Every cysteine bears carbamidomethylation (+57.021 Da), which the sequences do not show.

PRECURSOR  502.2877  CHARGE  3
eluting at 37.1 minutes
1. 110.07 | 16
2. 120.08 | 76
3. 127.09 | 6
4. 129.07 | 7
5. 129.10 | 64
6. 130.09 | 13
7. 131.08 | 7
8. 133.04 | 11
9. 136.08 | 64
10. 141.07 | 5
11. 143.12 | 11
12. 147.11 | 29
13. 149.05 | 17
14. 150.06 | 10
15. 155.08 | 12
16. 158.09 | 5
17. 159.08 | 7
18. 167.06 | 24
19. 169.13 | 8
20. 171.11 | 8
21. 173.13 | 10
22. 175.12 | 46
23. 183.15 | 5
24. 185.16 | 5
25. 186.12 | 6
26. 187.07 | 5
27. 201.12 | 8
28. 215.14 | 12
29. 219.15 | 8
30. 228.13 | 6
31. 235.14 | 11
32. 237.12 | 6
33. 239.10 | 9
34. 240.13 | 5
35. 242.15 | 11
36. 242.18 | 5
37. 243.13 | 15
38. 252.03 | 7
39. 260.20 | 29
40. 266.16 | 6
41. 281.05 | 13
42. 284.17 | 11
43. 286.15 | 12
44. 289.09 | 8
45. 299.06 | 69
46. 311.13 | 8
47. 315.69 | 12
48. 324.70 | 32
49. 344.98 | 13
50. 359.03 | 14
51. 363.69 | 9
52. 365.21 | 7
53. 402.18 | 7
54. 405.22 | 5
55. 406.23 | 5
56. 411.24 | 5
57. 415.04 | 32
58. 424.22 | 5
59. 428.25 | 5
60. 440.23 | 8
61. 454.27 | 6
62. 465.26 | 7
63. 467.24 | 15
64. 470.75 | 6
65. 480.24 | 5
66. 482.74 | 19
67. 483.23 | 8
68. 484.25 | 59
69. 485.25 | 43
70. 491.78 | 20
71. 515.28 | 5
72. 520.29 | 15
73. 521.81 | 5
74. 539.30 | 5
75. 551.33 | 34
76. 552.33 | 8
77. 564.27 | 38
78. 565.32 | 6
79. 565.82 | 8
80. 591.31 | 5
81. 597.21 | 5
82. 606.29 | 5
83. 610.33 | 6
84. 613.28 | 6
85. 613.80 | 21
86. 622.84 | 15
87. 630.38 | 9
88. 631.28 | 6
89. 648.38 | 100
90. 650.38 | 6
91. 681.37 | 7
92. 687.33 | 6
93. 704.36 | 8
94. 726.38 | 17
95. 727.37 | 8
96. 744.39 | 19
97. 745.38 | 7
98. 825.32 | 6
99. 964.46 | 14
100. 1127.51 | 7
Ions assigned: 147.11 y1; 284.17 y2; 454.27 y4; 551.33 y5; 648.38 y6; 324.70 y6++; 539.30 y10++; 187.07 b2; 428.25 b4; 744.39 b7; 129.10 y1-H2O; 130.09 y1-NH3; 266.16 y2-H2O; 726.38 b7-H2O; 727.37 b7-NH3; 363.69 b7-H2O++; 159.08 a2; 405.22 PGLH internal; 110.07 imm. H
Top candidate: ADKLTQSLPPGLHK (near certain)
Modified residues: none | Formula: C67H113N19O20 | Theoretical neutral mass: 1503.8409 Da | Backbone bonds with an ion: 8 of 13 | From protein: 60S ribosomal protein L38 (Esi_0164_0030, D7FM71) | Residues: 55-68 | Taxon: Ectocarpus siliculosus | Observed mass: 1503.841 Da

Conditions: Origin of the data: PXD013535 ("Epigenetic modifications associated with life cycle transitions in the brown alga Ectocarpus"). Sample: Ectocarpus siliculosus. Recorded for this sample: strain: Ec32; material: histones from isolated nuclei; extract: acid-extracted histones, SDS-PAGE gel band, protease digest. Enzymatic digestion was performed using trypsin. Peptides were fragmented with HCD and the spectra were recorded on Q Exactive HF-X.